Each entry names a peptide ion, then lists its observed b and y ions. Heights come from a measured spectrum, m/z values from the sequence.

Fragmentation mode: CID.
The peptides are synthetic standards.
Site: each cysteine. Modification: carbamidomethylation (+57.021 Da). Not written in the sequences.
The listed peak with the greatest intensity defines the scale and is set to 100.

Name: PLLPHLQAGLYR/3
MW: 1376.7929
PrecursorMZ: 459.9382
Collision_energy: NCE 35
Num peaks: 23
175.119 2 y1
211.144 17 b2
279.674 14 b5++
324.228 6 b3
336.216 8 b6++
338.182 2 y2
354.195 2 y6++
400.245 15 b7++
410.737 12 y7++
421.281 3 b4
435.763 5 b8++
451.266 5 y3
479.267 46 y8++
508.288 13 y4
527.793 50 y9++
558.340 16 b5
579.325 26 y5
584.335 100 y10++
640.877 41 y11++
671.424 3 b6
707.383 19 y6
820.468 8 y7
957.526 2 y8

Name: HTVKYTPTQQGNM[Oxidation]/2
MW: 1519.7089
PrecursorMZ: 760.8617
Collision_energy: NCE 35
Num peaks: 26
239.114 6 b2
280.096 3 y2
337.118 5 y3
338.182 5 b3
465.176 13 y4
466.277 9 b4
528.777 1 b9++
592.274 5 y10++
593.235 15 y5
621.317 7 b11++
629.341 9 b5
678.339 38 b12++
692.332 14 y12++
694.282 10 y6
730.388 83 b6
791.335 100 y7
892.383 20 y8
928.489 10 b8
1055.446 9 y9
1056.547 38 b9
1183.541 16 y10
1184.606 27 b10
1241.627 8 b11
1282.610 17 y11
1355.670 2 b12
1383.657 7 y12

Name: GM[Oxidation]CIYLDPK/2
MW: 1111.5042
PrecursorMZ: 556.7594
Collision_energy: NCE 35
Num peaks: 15
205.064 7 b2
244.166 55 y2
359.193 33 y3
365.095 10 b3
454.731 6 y7++
472.277 17 y4
478.179 16 b4
528.249 100 y8++
635.340 49 y5
641.242 13 b5
748.424 21 y6
754.326 40 b6
869.353 63 b7
908.455 61 y7
966.406 3 b8

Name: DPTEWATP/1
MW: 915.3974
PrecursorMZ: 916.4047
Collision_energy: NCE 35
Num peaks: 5
443.177 2 b4
474.235 1 y4
629.257 8 b5
700.294 22 b6
801.341 100 b7

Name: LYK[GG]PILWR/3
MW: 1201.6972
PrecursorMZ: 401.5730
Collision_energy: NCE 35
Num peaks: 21
175.119 8 y1
181.103 2 y2++
237.645 22 y3++
260.150 11 b3++
277.155 17 b2
294.187 2 y4++
308.676 11 b4++
342.713 37 y5++
361.198 67 y2
365.218 100 b5++
421.760 44 b6++
463.782 33 y6++
474.282 98 y3
514.800 4 b7++
519.293 11 b3
545.314 11 y7++
587.366 18 y4
616.345 2 b4
684.419 7 y5
729.429 13 b5
842.513 1 b6

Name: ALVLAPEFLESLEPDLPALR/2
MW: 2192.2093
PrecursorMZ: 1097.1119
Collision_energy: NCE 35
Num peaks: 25
456.293 12 y4
468.318 5 b5
569.377 22 y5
684.404 2 y6
781.457 100 y7
841.482 3 b8
863.457 12 y15++
898.975 6 y16++
910.499 32 y8
954.566 5 b9
955.517 4 y17++
1005.051 2 y18++
1023.583 8 y9
1083.609 7 b10
1110.615 12 y10
1170.641 5 b11
1239.658 8 y11
1283.725 11 b12
1352.742 3 y12
1412.767 54 b13
1499.810 2 y13
1624.847 2 b15
1725.906 18 y15
1737.931 6 b16
1796.943 2 y16

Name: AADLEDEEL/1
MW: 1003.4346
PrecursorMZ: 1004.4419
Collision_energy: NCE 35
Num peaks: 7
500.235 8 b5
615.262 9 b6
634.257 3 y5
744.305 38 b7
747.341 3 y6
862.368 3 y7
873.347 100 b8

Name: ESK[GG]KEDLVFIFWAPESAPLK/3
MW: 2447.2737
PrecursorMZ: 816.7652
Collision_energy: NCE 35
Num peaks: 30
357.250 22 y3
358.682 5 b5++
371.211 2 y7++
428.287 7 y4
499.769 2 y9++
515.319 7 y5
522.272 2 b8++
573.303 6 y10++
587.315 5 b4
595.806 6 b9++
629.845 5 y11++
644.361 7 y6
652.348 15 b10++
703.379 8 y12++
741.414 100 y7
831.384 5 b6
854.441 44 b13++
944.468 2 b7
967.488 4 b15++
998.531 45 y9
1011.004 4 b16++
1043.537 9 b8
1046.523 13 b17++
1145.599 23 y10
1151.591 6 b19++
1190.605 5 b9
1258.683 3 y11
1303.689 4 b10
1405.751 2 y12
1450.758 1 b11

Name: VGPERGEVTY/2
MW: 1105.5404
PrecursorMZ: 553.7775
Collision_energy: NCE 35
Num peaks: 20
182.081 25 y1
283.129 58 y2
362.685 5 y6++
382.197 9 y3
383.193 5 b4
412.717 12 b8++
427.206 2 y7++
463.241 94 b9++
475.733 100 y8++
504.243 19 y9++
511.240 3 y4
539.294 17 b5
568.261 2 y5
596.315 2 b6
724.362 4 y6
725.358 36 b7
824.426 97 b8
925.474 37 b9
950.458 5 y8
1007.479 6 y9

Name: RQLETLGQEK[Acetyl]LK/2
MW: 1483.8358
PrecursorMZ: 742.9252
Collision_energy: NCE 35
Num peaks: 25
260.197 14 y2
285.167 3 b2
371.216 2 b6++
398.251 8 b3
399.727 1 b7++
429.258 2 y7++
430.302 40 y3
527.294 55 b4
528.278 8 b9++
559.345 21 y4
613.330 19 b10++
628.341 25 b5
664.875 3 y11++
669.872 12 b11++
687.404 7 y5
798.447 26 b7
857.509 15 y7
926.505 46 b8
958.557 49 y8
1055.548 100 b9
1087.599 10 y9
1200.683 10 y10
1225.654 98 b10
1328.742 13 y11
1338.738 89 b11